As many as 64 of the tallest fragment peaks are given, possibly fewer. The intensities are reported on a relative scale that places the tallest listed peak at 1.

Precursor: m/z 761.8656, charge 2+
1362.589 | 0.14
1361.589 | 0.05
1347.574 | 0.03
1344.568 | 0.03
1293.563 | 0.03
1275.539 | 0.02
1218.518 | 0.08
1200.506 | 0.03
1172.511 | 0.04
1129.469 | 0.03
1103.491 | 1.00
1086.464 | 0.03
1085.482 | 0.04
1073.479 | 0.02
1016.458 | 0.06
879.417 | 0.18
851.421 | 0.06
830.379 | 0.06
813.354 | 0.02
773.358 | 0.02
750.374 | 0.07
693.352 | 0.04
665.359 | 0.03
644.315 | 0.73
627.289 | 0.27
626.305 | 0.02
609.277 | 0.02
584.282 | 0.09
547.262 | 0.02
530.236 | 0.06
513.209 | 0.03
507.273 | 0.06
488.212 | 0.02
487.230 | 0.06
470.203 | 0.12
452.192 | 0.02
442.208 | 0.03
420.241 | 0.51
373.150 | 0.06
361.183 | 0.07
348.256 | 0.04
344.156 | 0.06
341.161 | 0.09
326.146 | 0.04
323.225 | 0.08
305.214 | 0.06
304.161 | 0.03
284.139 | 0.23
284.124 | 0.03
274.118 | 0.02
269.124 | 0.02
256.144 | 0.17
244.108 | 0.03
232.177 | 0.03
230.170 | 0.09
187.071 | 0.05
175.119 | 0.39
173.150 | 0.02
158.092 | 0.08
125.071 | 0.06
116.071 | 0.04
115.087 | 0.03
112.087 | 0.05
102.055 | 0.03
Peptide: [TMTpro]-N[Deamidated]SWGEPWGER - high
Molecular formula: C62[13C]7H96N16[15N]2O21
Calculated mass: 1521.7173 Da
Precursor error: -0.4 ppm
Bond coverage: 9 of 9
From protein: Cathepsin Z (CTSZ, Q9UBR2)
Protein's organism: Homo sapiens
Observed mass: 1521.717 Da
Ions assigned: E immonium at 102.055, R-NH3 immonium at 112.087, y1-NH3 at 158.092, y1 at 175.119, int. GE at 187.071, int. WG at 244.108, int. PW-CO at 256.144, int. SW at 274.118, int. GEP at 284.124, int. PW at 284.139, y2 at 304.161, cleaved tag at 305.214, int. PWG at 341.161, y3-NH3 at 344.156, y3 at 361.183, int. WGE at 373.150, b1 at 420.241, int. WGEP at 470.203, b2 at 507.273, y4-NH3 at 530.236, y4 at 547.262, y5-H2O at 626.305, y5-NH3 at 627.289, y5 at 644.315, a3 at 665.359, b3 at 693.352, b4 at 750.374, y6 at 773.358, y7-NH3 at 813.354, y7 at 830.379, a5 at 851.421, b5 at 879.417, y8 at 1016.458, y9-H2O at 1085.482, y9-NH3 at 1086.464, y9 at 1103.491

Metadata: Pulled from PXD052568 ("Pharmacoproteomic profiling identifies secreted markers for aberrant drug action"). Species: Homo sapiens. Digestion of the proteins employed trypsin.